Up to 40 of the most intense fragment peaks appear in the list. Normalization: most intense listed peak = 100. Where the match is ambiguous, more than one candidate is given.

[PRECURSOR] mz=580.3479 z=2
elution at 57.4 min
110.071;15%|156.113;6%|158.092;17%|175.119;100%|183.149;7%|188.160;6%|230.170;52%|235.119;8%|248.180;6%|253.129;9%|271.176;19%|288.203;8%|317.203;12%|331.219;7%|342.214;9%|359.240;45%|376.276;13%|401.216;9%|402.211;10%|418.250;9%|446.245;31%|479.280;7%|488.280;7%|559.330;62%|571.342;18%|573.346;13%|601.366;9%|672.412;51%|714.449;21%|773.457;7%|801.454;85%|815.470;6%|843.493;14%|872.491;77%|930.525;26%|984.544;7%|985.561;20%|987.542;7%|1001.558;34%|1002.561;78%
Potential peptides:
* [TMT6plex]-SELIEAIR | 99%
PTMs: a TMT 6/10/11-plex tag on the N-terminus | Elemental formula: C48[13C]4H91N12[15N]O16 | Explained intensity: 69% | Bond coverage: 7 of 7 | Residues the ladder does not order: none
Fragment assignments:
110.071;15% (none)|156.113;6% (none)|158.092;17% (y1-NH3)|175.119;100% (y1)|183.149;7% (none)|188.160;6% (none)|230.170;52% (intact tag)|235.119;8% (none)|248.180;6% (none)|253.129;9% (none)|271.176;19% (y2-NH3)|288.203;8% (y2)|317.203;12% (b1)|331.219;7% (none)|342.214;9% (y3-NH3)|359.240;45% (y3)|376.276;13% (none)|401.216;9% (none)|402.211;10% (none)|418.250;9% (a2)|446.245;31% (b2)|479.280;7% (none)|488.280;7% (y4)|559.330;62% (b3)|571.342;18% (precursor-H2O++)|573.346;13% (none)|601.366;9% (y5)|672.412;51% (b4)|714.449;21% (y6)|773.457;7% (a5)|801.454;85% (b5)|815.470;6% (none)|843.493;14% (y7)|872.491;77% (b6)|930.525;26% (none)|984.544;7% (none)|985.561;20% (none)|987.542;7% (none)|1001.558;34% (none)|1002.561;78% (none)

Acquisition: Species listed for the study: Homo sapiens and Mus musculus. Recorded for this sample: method: TMT isobaric labelling, high pH reversed-phase fractionation, nanoLC-MS/MS DDA; fraction: fraction 11. Proteins were digested with trypsin. Fragmentation: HCD.